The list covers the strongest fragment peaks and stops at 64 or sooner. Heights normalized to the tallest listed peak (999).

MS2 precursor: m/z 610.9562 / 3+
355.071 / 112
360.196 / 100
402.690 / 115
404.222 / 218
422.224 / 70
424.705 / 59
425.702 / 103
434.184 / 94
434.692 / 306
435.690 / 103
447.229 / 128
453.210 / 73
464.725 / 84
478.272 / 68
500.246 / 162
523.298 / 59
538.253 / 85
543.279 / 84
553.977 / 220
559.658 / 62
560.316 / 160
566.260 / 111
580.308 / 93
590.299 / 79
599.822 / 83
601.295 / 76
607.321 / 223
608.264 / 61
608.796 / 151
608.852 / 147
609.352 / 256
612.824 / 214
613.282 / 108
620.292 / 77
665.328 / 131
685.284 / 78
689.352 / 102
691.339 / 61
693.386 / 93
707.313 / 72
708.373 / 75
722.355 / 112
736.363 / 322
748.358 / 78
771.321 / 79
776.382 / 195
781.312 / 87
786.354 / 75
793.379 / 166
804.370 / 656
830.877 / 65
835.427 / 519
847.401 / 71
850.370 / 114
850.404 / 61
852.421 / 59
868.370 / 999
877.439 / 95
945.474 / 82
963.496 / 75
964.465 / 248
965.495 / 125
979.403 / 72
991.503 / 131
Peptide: GLGLHEEVQPSM(ox)DSSTK (prob. 99%)
Molecular formula: C75H123N21O30S; Mass error: +0.1 ppm; Share of listed intensity explained: 42%; Backbone bonds with an ion: 8 of 16; Order not shown by the fragments: G1-L2, G3-H5, S11-D13, S14-K17
Peak assignments: y8-CH4SO 2+ (402.690) | y4 (422.224) | y8 2+ (434.692) | b5 (478.272) | b6 (607.321) | y6-CH4SO (620.292) | b7 (736.363) | y7 (771.321) | y8-CH4SO (804.370) | y15 2+ (830.877) | b8 (835.427) | y8-H2O (850.370) | y8 (868.370) | b9-H2O (945.474) | b9 (963.496) | y9-NH3 (979.403)

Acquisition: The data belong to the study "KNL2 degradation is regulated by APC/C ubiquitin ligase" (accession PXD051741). organism=Arabidopsis thaliana. Experimental condition: extract: IgG bead affinity purification, in-gel tryptic digest. Proteins were subjected to digestion with trypsin. MS instrument: maXis.